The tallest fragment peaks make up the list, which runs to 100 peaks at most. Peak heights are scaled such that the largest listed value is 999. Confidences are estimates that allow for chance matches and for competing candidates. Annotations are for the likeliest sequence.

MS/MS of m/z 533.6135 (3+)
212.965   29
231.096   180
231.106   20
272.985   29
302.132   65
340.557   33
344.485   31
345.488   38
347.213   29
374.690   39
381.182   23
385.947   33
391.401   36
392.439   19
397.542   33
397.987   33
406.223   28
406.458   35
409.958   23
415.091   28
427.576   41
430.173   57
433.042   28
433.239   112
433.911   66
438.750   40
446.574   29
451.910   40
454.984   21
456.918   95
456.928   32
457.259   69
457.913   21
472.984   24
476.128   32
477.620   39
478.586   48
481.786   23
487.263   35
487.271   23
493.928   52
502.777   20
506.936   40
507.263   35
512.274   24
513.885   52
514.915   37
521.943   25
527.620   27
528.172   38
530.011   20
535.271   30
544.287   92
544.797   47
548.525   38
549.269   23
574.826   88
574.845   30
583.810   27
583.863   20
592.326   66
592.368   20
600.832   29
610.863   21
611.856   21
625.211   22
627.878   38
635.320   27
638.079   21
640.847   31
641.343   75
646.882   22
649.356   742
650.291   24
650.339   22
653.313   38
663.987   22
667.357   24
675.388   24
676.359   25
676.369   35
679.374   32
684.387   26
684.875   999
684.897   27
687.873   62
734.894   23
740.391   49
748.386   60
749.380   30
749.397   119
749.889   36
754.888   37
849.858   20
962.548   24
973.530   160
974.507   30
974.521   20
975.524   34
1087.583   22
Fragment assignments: {"y6": 748.386, "y6++": 374.690, "y8 +PK": 973.530, "y8++": 487.263, "y9 +N": 1087.583, "y9++": 544.287, "y10++ +L": 600.832, "y11++ +P": 649.356, "y11+++": 433.239, "y12++ +A": 684.875, "y12+++": 456.918, "y13++ +E": 749.397, "b2 +TE": 231.096, "b3 +A": 302.132, "b5 +PL": 512.274, "y10-NH3++": 592.326, "y11-NH3++": 640.847, "y12-NH3++": 676.359, "y13-H2O++": 740.391, "b4-H2O": 381.182, "precursor-H2O+++": 527.620}
Candidates, best first:
1) TEAPLNPKANREKM, almost certain
Mods: none
Calculated mass: 1597.8246 Da
Mass error: -3.7 ppm
Bond coverage: 7 of 13
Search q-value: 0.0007

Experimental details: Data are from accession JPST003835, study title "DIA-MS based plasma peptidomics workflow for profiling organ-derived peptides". Sample: Mus musculus. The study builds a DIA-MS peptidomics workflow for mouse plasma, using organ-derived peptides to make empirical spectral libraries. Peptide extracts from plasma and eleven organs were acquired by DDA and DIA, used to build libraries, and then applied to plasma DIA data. Recorded for this sample: material: plasma; extract: endogenous peptide extract. Digestion protocol: none (no protease). These spectra were measured on timsTOF HT.